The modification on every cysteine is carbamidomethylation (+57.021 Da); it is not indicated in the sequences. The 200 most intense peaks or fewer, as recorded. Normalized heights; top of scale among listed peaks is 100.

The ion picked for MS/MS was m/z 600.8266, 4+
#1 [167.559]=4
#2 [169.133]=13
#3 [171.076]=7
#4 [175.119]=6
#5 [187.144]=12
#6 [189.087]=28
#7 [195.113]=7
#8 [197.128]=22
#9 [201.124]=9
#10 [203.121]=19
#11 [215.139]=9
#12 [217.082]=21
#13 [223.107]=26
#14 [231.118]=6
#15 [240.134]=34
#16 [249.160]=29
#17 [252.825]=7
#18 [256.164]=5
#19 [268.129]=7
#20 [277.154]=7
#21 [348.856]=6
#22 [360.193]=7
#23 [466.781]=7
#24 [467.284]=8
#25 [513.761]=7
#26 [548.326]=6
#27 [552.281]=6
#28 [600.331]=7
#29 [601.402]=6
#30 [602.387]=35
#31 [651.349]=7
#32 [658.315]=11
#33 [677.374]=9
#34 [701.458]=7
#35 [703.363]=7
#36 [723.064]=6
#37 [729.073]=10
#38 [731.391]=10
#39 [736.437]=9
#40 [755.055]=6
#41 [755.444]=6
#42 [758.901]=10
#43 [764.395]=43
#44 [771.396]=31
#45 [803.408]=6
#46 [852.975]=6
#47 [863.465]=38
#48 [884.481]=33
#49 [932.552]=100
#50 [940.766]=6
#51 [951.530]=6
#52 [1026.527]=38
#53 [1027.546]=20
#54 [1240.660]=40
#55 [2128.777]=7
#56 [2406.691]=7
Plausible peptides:
1. SEADRVLIYLTLYVSECLKK | 0.99
Chemical formula: C108H178N26O33S
Share of listed intensity explained: 36%
Taxon: Nematostella vectensis
Fragment matches:
a2: 189.087
b2: 217.082
y8^2+: 513.761
y4: 548.326
b6: 658.315
y12^2+: 758.901
y6: 764.395
b7: 771.396
y7: 863.465
b8: 884.481
y8: 1026.527
y10: 1240.660

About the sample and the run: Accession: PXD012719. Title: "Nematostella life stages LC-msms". Taxonomy: Nematostella vectensis. Cleavage enzyme: trypsin. Spectra were acquired on Q Exactive. Multiply charged fragments may be listed at their singly charged m/z, since the data were charge-deconvoluted.